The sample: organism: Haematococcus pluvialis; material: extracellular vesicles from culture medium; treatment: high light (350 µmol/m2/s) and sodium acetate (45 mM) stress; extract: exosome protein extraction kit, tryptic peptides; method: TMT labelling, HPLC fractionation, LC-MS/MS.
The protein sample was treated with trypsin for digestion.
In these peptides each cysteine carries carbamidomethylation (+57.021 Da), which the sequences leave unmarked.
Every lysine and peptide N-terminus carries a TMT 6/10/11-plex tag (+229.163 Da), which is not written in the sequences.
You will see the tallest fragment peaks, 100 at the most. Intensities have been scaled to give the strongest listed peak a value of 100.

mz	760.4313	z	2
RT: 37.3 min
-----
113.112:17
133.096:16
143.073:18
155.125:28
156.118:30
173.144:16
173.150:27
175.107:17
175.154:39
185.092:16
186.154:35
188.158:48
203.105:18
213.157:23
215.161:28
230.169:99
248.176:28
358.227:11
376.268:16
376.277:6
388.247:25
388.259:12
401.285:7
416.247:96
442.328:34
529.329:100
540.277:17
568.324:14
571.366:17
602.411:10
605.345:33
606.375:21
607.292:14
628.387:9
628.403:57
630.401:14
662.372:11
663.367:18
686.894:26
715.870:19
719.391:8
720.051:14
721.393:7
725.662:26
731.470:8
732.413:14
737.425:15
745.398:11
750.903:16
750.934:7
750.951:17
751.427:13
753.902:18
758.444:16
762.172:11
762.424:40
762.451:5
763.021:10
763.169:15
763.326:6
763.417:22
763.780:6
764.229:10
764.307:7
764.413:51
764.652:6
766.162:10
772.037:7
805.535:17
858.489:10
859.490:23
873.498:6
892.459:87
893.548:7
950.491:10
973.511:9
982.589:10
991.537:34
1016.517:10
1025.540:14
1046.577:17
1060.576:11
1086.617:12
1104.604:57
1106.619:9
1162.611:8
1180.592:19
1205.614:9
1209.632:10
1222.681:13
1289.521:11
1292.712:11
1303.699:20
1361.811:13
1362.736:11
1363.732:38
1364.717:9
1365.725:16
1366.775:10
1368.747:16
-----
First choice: WLVETGGGDK [secure, 99%]
Formula: C63[13C]8H112N14[15N]2O20 | Theoretical neutral mass: 1518.8448 Da | Cleavages seen: 7 of 9 | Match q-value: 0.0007 | Neutral mass: 1518.848 Da
Peak labels: 376.28 = y(1) +K; 605.35 = y(4) +GGD; 662.37 = y(5) +G; 763.42 = y(6) +T; 892.46 = y(7) +E; 991.54 = y(8) +V; 1104.60 = y(9) +L; 416.25 = b(1) +W; 529.33 = b(2) +L; 628.40 = b(3) +V; 858.49 = b(5) +ET; 745.40 = y(6)-H2O; 973.51 = y(8)-H2O; 1086.62 = y(9)-H2O; 388.26 = a(1); 751.43 = precursor-H2O^2; 230.17 = cleaved tag